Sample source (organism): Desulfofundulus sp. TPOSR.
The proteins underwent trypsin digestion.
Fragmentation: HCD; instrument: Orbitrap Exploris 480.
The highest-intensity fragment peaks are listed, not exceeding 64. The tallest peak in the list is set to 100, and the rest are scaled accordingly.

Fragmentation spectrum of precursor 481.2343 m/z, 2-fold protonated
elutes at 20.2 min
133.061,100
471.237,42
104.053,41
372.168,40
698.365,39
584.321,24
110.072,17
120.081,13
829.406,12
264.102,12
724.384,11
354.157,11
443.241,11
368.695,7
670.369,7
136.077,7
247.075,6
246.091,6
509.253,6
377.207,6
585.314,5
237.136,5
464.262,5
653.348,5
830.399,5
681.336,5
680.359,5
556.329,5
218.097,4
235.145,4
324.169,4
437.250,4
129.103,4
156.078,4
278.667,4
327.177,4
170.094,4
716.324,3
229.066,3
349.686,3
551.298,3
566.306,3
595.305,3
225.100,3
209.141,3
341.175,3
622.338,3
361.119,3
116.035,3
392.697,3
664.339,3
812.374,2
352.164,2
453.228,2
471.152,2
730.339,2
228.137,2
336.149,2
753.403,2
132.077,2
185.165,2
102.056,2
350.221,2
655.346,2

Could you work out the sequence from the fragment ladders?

Precursor m/z 481.2343 at 2+ works out to 960.454 Da neutral mass.

Beginning at a proton (1.007), read the b ions from the N-terminus:
b ion 372.168: +371.161 = a gap that this step does not resolve
b ion 471.237: +99.069 = V
b ion 584.321: +113.084 = L/I
b ion 698.365: +114.044 = N
b ion 829.406: +131.041 = M
End of the b ladder to MH+ - H2O: 114.04 = N

Combined: <371.161>VLNMN. These steps give only the mass of each gap. Mass does not tell L from I, so L stands for either.

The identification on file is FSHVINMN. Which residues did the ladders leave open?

371.161 = FSH (calculated 371.159)
The peptide's calculated mass is 960.449 Da.

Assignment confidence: 98%
Identified fragments:
104.053 M immonium
110.072 H immonium
116.035 y_1-NH3
120.081 F immonium
133.061 y_1
209.141 internal-HV-CO
225.100 internal-SH
228.137 internal-IN
237.136 internal-HV
246.091 y_2-H2O
247.075 y_2-NH3
264.102 y_2
324.169 internal-SHV
341.175 b_6-NH3^2
349.686 b_6^2
350.221 internal-HVI
354.157 b_3-H2O
361.119 y_3-NH3
372.168 b_3
437.250 internal-SHVI
443.241 a_4
453.228 b_4-H2O
464.262 internal-HVIN
471.237 b_4
556.329 a_5
566.306 b_5-H2O
584.321 b_5
670.369 a_6
680.359 b_6-H2O
681.336 b_6-NH3
698.365 b_6
812.374 b_7-NH3
829.406 b_7